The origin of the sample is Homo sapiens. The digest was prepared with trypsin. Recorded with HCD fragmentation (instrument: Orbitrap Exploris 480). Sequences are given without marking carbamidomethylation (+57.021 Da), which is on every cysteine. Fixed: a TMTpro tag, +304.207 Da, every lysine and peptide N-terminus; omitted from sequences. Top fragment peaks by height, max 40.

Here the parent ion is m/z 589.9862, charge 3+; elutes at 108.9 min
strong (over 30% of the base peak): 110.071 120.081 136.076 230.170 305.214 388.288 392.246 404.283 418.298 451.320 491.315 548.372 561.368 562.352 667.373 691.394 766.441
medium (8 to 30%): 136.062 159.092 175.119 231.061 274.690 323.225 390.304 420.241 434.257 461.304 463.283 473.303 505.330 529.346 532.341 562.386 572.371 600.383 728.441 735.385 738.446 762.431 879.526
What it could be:
#1 ISADAMM[Oxidation]QALLGAR: toss-up
#2 ISADAM[Oxidation]MQALLGAR: toss-up
Localization is not certain.
Protein match: Troponin I, cardiac muscle (TNNI3, P19429); Location: 149-162
Fragment annotation for the first candidate: 175.119: y1, 529.346: y5, 600.383: y6, 728.441: y7, 418.298: b1, 505.330: b2, 691.394: b4, 762.431: b5, 390.304: a1, 548.372: a3, 305.214: cleaved tag